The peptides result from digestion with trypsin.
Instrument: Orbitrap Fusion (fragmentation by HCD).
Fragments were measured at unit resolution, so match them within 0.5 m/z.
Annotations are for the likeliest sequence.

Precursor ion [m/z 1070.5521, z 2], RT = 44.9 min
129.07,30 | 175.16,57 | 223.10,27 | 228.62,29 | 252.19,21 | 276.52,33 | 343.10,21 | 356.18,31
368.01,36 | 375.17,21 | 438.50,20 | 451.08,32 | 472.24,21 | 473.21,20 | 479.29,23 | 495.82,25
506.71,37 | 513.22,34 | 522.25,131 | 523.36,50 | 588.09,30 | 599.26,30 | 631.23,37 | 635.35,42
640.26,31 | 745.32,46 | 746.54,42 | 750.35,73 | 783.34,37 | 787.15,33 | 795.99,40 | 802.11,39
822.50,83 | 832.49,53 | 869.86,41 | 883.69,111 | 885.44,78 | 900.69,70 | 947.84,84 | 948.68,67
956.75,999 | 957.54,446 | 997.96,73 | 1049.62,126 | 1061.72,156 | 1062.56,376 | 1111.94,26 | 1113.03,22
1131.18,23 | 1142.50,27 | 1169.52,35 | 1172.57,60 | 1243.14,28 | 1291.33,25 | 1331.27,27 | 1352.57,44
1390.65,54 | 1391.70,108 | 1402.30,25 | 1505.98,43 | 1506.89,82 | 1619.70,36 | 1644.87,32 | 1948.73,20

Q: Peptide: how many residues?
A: It contains 18 residues.

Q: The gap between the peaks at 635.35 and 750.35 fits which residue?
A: Measured gap 115.00 versus residue mass 115.03: a match to aspartate (D).

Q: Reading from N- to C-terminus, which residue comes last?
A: Arginine, written R.

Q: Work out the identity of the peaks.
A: {"175.16": "y1", "375.17": "y3", "479.29": "b4", "513.22": "y9-H2O^2+", "522.25": "y4", "523.36": "y4 isotope", "635.35": "b5", "750.35": "b6", "822.50": "y14-H2O^2+", "883.69": "b15^2+", "885.44": "y7", "947.84": "y16-H2O^2+ or y16-NH3^2+", "956.75": "y16^2+", "1061.72": "precursor-H2O^2+", "1142.50": "y10", "1352.57": "b12", "1390.65": "y12", "1644.87": "y14-NH3"}

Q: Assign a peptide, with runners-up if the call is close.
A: LDLHRDFTVASPHEFVTR 0.99

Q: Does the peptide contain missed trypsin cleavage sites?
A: 1: after R5.